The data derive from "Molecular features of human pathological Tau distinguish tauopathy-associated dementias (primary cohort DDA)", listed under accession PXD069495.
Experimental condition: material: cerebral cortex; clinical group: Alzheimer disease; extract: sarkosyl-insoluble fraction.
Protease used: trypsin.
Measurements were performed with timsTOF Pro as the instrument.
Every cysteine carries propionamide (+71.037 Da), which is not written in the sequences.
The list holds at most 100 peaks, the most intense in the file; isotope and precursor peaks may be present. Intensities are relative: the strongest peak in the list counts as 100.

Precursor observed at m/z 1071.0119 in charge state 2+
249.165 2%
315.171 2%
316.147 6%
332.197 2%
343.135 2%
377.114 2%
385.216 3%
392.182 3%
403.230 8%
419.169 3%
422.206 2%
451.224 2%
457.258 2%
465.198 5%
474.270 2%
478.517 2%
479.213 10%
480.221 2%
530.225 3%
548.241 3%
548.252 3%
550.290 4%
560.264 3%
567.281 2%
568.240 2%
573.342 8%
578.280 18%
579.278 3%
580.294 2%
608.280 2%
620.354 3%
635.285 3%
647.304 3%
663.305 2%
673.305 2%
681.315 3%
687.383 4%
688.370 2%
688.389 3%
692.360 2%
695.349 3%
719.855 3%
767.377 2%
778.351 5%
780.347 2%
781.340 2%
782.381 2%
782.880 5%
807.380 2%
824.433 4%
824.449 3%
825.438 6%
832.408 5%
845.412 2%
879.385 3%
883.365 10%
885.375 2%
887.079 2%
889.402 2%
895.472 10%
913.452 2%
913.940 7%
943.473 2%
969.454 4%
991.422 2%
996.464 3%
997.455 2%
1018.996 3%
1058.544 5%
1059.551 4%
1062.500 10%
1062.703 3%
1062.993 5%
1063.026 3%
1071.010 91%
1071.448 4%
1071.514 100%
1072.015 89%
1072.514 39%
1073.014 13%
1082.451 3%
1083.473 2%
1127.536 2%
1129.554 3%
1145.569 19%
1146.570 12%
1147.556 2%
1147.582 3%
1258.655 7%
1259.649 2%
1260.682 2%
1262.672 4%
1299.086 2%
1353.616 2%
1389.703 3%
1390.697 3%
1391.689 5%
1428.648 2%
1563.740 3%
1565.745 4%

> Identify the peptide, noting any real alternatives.
SDIYVCMISYAHNVAAQGK
Confidence: 99%

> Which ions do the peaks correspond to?
315.171 = y3-NH3; 316.147 = b3; 332.197 = y3; 392.182 = internal-DIY; 403.230 = y4; 474.270 = y5; 479.213 = b4; 480.221 = b4 13C; 550.290 = a5; 560.264 = b5-H2O; 573.342 = y6; 578.280 = b5; 579.278 = b5 13C; 687.383 = y7; 688.389 = y7 13C; 695.349 = y13^2; 782.381 = y14^2; 824.433 = y8; 883.365 = b7; 895.472 = y9; 913.452 = y16^2; 969.454 = b17^2; 996.464 = b8; 1018.996 = y18-NH3^2; 1058.544 = y10; 1059.551 = y10 13C; 1062.500 = prec-NH3^2; 1062.993 = prec-NH3^2 13C; 1071.010 = prec^2; 1071.514 = prec^2 13C; 1072.015 = prec^2 13C2; 1072.514 = prec^2 13C3; 1083.473 = b9; 1145.569 = y11; 1146.570 = y11 13C; 1147.582 = y11 13C2; 1258.655 = y12; 1259.649 = y12 13C; 1389.703 = y13; 1390.697 = y13 13C; 1391.689 = y13 13C2; 1563.740 = y14